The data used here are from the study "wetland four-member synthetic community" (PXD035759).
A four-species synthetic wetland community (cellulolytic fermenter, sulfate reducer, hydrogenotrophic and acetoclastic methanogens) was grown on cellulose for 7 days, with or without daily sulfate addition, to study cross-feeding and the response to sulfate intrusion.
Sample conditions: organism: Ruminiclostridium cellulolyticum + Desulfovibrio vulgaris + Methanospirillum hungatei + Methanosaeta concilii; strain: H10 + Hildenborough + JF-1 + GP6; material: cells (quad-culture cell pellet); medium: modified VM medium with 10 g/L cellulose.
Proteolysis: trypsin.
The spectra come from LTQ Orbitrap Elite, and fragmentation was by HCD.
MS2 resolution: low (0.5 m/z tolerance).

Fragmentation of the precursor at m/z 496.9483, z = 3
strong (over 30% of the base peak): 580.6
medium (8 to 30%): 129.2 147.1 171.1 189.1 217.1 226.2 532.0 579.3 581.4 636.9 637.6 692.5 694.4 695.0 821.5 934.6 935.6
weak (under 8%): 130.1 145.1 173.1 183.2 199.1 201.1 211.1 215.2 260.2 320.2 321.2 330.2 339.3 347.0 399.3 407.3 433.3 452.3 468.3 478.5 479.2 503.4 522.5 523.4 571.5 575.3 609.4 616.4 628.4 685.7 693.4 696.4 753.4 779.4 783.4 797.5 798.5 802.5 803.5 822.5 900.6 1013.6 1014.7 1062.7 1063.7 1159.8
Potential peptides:
- TDLPKLEIGDFIK | very strong
Modified residues: none
Molecular formula: C69H113N15O21
Error: -0.3 ppm
Matched intensity: 66%
Cleavages seen: 12 of 12
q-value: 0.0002
Source protein: Large ribosomal subunit protein bL19 (rplS, B8I7T6)
Location: 14-26
Observed mass: 1487.823 Da
Fragment matches:
129.2 y1-H2O
147.1 y1
189.1 a2
199.1 b2-H2O
217.1 b2
260.2 y2
330.2 b3
407.3 y3
522.5 y4
532.0 y9++
579.3 y5
580.6 y10++
636.9 y11++
692.5 y6
693.4 y6 M+1
694.4 y12++
779.4 b7-H2O
797.5 b7
798.5 b7 M+1
803.5 y7-H2O
821.5 y7
822.5 y7 M+1
934.6 y8
935.6 y8 M+1
1062.7 y9
1063.7 y9 M+1
1159.8 y10